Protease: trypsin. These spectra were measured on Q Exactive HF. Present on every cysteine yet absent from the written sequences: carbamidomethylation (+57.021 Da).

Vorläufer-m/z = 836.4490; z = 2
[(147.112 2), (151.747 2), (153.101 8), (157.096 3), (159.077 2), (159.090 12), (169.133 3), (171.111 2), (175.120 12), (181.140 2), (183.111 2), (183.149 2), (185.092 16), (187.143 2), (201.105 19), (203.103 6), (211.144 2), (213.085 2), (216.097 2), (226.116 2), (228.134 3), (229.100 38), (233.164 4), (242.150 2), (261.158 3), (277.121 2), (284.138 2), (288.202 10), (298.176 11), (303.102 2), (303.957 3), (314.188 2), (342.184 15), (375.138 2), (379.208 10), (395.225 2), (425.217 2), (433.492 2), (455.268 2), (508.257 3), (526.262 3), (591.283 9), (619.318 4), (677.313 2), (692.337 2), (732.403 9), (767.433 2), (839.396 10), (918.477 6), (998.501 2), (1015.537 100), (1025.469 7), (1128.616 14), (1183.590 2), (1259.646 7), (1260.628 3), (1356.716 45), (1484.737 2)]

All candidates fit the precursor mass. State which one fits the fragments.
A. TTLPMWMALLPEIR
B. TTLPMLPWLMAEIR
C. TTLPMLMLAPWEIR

B, peptide TTLPMLPWLMAEIR. Matches (b and y ions) = 6 for A, 10 for B and 7 for C.

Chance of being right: 99%
Ion assignments: 175.120 = y1; 288.202 = y2; 619.318 = y5; 732.403 = y6; 918.477 = y7; 1015.537 = y8; 1128.616 = y9; 1259.646 = y10; 1356.716 = y11; 203.103 = b2; 998.501 = y8-NH3; 185.092 = b2-H2O; 298.176 = b3-H2O; 395.225 = b4-H2O; 526.262 = b5-H2O; 183.149 = internal LP-CO; 201.105 = internal PM-CO; 211.144 = internal LP; 229.100 = internal PM; 284.138 = internal PW; 342.184 = internal LPM; 455.268 = internal LPML; 159.090 = immonium W